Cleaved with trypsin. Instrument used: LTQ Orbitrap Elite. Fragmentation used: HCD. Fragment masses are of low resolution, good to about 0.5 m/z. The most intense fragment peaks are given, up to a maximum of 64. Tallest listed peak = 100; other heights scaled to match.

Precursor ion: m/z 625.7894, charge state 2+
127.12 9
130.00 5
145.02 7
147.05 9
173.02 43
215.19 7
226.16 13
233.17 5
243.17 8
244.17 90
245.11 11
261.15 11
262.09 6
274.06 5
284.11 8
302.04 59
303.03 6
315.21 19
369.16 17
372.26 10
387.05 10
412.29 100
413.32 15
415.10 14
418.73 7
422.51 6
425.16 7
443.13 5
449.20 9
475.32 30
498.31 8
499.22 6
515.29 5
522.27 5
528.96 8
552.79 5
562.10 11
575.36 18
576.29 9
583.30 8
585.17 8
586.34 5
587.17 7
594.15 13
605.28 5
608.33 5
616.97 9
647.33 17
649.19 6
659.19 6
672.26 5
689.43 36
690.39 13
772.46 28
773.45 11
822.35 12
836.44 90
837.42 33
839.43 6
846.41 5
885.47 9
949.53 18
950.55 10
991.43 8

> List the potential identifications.
GDEIM(ox)NYPAPK
Posterior probability: 99%

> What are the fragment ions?
147.05 -> y1 | 244.17 -> y2 | 315.21 -> y3 | 412.29 -> y4 | 575.36 -> y5 | 689.43 -> y6 | 836.44 -> y7 | 418.73 -> y7 2+ | 949.53 -> y8 | 475.32 -> y8 2+ | 173.02 -> b2 | 302.04 -> b3 | 415.10 -> b4 | 562.10 -> b5 | 839.43 -> b7 | 130.00 -> y1-NH3 | 226.16 -> y2-H2O | 672.26 -> y6-NH3 | 284.11 -> b3-H2O | 659.19 -> b6-NH3 | 822.35 -> b7-NH3 | 145.02 -> a2 | 274.06 -> a3 | 616.97 -> prec-H2O 2+ | 413.32 -> y4 isotope | 576.29 -> y5 isotope | 690.39 -> y6 isotope | 837.42 -> y7 isotope | 950.55 -> y8 isotope

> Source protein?
cellulase (Ccel_1207, B8I0I9, Ruminiclostridium cellulolyticum), residues 428 to 438.

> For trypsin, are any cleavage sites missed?
Count: 0.

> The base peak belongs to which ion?
m/z 412.29 is labelled y4, which refers to the last 4 residues (PAPK), charge 1+.

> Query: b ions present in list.
b2, b3, b4, b5 and b7.